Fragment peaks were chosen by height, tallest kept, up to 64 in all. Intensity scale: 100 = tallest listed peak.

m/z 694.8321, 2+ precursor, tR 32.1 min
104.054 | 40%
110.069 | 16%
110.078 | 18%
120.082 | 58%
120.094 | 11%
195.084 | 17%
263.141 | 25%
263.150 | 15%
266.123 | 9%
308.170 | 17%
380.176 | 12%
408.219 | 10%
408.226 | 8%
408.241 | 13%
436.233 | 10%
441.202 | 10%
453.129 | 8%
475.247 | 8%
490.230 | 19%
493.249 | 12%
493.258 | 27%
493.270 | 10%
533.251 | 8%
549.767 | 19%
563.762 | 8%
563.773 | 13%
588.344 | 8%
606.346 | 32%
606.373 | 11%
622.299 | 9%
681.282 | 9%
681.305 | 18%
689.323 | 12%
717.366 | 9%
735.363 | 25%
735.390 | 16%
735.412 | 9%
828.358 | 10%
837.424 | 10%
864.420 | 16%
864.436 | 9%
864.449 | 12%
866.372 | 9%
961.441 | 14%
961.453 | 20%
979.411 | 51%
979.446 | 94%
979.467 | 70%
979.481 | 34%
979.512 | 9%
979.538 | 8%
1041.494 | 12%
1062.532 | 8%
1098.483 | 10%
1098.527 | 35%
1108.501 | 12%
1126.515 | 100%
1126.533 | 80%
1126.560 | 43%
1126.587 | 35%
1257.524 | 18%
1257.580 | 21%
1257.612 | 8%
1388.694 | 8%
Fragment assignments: 104.05 is M immonium, 110.07 is H immonium, 120.08 is F immonium, 263.14 is y2, 308.17 is int HGL, 408.24 is a4, 436.23 is b4, 475.25 is b5-H2O, 490.23 is b9++, 493.25 is b5, 563.76 is b10++, 588.34 is b6-H2O, 606.35 is b6, 717.37 is b7-H2O, 735.39 is b7, 864.42 is b8, 961.44 is b9-H2O, 979.45 is b9, 1098.53 is a10, 1108.50 is b10-H2O, 1126.52 is b10, 1257.58 is b11
Candidates, best first:
  LGQHGLEEDFML - 0.99
Mods: none | Formula: C61H93N15O20S | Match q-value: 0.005 | Taxon: Homo sapiens | Neutral mass: 1387.650 Da

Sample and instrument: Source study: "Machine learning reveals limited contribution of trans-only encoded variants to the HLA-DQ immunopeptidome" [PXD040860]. The sample was obtained from Homo sapiens. The sample: run type: fraction series; strain: IHW09063; material: HLA-homozygous B lymphoblastoid cells; medium: RPMI with 15% fetal bovine serum and sodium pyruvate; extract: HLA-DQ-bound peptides (SPVL3 antibody affinity eluate); fraction: RP-HPLC fraction 24. The workflow contained no protease digestion step. The instrument was TripleTOF 5600.